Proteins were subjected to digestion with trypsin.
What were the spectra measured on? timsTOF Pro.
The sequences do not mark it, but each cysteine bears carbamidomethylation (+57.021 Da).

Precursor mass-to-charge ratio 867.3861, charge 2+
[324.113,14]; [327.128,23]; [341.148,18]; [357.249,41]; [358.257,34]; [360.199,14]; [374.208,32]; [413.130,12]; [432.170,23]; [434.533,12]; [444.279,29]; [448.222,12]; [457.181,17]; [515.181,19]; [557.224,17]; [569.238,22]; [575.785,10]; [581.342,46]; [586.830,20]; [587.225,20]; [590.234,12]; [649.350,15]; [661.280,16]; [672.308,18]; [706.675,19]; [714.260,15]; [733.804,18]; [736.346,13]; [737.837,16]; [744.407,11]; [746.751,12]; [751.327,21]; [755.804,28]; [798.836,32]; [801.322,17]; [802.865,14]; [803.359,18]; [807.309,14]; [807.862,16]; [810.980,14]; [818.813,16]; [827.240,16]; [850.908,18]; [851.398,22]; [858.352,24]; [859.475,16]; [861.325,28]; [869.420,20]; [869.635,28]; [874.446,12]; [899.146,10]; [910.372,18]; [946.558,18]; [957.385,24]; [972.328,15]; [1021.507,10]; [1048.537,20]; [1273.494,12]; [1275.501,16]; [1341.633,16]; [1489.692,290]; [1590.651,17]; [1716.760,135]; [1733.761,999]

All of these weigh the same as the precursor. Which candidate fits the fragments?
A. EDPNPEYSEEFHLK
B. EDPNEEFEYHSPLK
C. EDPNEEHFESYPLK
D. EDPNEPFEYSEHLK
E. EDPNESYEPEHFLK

Candidate B. Compare the matched b and y ions: 2 for A, 8 for B, 4 for C, 2 for D and 2 for E.

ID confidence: 99%
Explained peaks:
- precursor, 1733.761
- y(12), 1489.692
- y(5), 581.342
- y(3), 357.249
- y(4), 444.279
- b(7), 861.325
- b(6), 714.260
- y(13)++, 802.865
- b(3)-H2O, 324.113
- y(12)-H2O++, 736.346
- y(6), 744.407